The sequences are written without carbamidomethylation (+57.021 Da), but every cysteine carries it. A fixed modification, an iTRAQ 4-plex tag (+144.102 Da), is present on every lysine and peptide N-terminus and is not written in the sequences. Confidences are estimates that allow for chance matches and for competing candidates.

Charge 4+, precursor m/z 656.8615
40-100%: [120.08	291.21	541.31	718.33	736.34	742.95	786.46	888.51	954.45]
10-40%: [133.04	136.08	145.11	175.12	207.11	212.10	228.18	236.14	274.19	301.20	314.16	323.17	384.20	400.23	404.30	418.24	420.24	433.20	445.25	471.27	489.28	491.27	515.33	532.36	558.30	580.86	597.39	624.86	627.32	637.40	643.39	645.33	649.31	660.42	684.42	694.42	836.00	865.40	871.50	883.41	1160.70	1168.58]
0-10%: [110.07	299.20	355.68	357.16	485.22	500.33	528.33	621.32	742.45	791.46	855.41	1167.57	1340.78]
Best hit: ATTACSFAVSPNLKPMQQIK
Match probability: 99%
Molecular formula: C107[13C]9H194N29[15N]3O32S2
Theoretical neutral mass: 2623.4191 Da
Precursor error: -0.9 ppm
Intensity explained: 70%
Cleavages seen: 17 of 19
Precursor neutral mass: 2623.417 Da
Residues whose order the peaks leave open: A1-T3
Fragment assignments:
- 291.21: y(1)
- 404.30: y(2)
- 532.36: y(3)
- 660.42: y(4)
- 791.46: y(5)
- 888.51: y(6)
- 1160.70: y(7)
- 580.86: y(7)++
- 637.40: y(8)++
- 694.42: y(9)++
- 742.95: y(10)++
- 786.46: y(11)++
- 836.00: y(12)++
- 418.24: b(3)
- 489.28: b(4)
- 649.31: b(5)
- 736.34: b(6)
- 883.41: b(7)
- 954.45: b(8)
- 274.19: y(1)-NH3
- 515.33: y(3)-NH3
- 643.39: y(4)-NH3
- 400.23: b(3)-H2O
- 471.27: b(4)-H2O
- 718.33: b(6)-H2O
- 865.40: b(7)-H2O
- 621.32: a(5)
- 855.41: a(7)
- 212.10: internal PN
- 357.16: internal PMQ
- 485.22: internal PMQQ
- 500.33: internal NLK
- 597.39: internal PNLK
- 120.08: imm. F
- 133.04: imm. C(cam)
- 145.11: tag ion

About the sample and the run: Source species: Mus musculus. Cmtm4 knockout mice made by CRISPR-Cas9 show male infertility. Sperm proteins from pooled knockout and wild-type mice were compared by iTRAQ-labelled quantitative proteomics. Protein cleavage by trypsin. Tandem mass spectra were obtained on Q Exactive.